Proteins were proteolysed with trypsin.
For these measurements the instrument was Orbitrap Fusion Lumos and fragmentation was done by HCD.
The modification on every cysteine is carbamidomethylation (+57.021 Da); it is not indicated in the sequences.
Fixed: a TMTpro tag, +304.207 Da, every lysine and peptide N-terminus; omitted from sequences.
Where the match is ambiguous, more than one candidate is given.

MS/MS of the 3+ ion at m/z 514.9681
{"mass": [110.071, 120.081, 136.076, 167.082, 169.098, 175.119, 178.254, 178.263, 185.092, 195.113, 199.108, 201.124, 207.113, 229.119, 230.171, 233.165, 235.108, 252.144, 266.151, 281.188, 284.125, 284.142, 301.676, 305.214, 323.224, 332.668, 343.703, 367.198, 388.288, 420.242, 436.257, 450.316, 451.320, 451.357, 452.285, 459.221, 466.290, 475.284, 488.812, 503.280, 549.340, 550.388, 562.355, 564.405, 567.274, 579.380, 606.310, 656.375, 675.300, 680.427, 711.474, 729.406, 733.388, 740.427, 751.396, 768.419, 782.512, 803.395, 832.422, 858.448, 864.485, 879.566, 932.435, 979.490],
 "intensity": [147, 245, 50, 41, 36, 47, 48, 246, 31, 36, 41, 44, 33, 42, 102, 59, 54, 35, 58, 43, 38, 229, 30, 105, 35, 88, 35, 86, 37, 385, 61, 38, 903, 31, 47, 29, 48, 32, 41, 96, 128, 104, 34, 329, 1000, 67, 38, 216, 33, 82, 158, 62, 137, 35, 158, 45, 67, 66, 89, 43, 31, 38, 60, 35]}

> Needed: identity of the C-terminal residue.
Lysine, symbol K.

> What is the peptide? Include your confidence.
1. DM[Oxidation]PPAFIK 99%

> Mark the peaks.
m/z 451.320: y1
m/z 564.405: y2
m/z 711.474: y3
m/z 782.512: y4
m/z 879.566: y5
m/z 488.812: y6++
m/z 420.242: b1
m/z 567.274: b2
m/z 832.422: b5
m/z 979.490: b6
m/z 503.280: b2-CH4SO
m/z 768.419: b5-CH4SO
m/z 169.098: internal PA
m/z 195.113: internal PP
m/z 266.151: internal PPA
m/z 120.081: immonium F
m/z 305.214: whole tag

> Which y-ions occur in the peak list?
y1, y2, y3, y4, y5 and y6.

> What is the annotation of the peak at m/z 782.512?
Peak m/z 782.512 -> y4: the last 4 residues (AFIK), charge 1+.